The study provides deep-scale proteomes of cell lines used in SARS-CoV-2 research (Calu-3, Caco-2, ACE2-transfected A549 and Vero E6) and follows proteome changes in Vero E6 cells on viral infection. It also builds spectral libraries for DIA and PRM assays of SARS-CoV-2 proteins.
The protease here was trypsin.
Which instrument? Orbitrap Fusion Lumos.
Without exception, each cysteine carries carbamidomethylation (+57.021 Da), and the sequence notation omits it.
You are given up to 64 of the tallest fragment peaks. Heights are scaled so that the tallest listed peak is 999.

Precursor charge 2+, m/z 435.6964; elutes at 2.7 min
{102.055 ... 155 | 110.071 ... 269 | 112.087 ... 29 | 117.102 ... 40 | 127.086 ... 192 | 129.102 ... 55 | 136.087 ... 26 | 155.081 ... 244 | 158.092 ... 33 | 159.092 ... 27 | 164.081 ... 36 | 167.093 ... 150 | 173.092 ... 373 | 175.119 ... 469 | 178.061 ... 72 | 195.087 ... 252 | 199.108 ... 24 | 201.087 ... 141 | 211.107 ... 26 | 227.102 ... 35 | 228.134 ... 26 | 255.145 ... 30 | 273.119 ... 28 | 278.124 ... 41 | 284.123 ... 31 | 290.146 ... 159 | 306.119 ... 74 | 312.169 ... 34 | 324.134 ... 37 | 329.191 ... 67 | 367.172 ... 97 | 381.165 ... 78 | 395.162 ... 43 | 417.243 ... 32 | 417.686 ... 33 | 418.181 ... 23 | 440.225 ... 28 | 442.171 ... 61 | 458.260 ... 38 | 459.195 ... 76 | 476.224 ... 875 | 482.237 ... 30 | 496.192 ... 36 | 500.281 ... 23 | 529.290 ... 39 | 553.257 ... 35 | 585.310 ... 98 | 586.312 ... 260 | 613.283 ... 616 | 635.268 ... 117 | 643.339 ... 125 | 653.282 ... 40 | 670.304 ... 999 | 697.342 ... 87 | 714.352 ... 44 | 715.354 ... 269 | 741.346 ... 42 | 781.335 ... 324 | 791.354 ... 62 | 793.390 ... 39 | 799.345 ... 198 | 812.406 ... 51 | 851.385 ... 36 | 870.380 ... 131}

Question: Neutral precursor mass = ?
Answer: In daltons, 869.378, from (m/z − 1.00728) × 2.

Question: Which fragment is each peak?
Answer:
175.119: y1
290.146: y2
476.224: y3
613.283: y4
670.304: y5
799.345: y6
201.087: b2
395.162: b4
158.092: y1-17
273.119: y2-17
459.195: y3-17
653.282: y5-17
781.335: y6-18
173.092: a2
367.172: a4
870.380: p
167.093: internal-GH-28
195.087: internal-GH
381.165: internal-GHW
496.192: internal-GHWD
102.055: imm. E
110.071: imm. H
112.087: imm. R-17
159.092: imm. W

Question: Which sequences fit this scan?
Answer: AEGHWDR
Confidence: confident, 99%
Further peaks fit a co-eluting peptide: GPEGAQGPR (2+), giving b2 155.081, b3 284.123, y3 329.191, y6 585.310, y7 714.352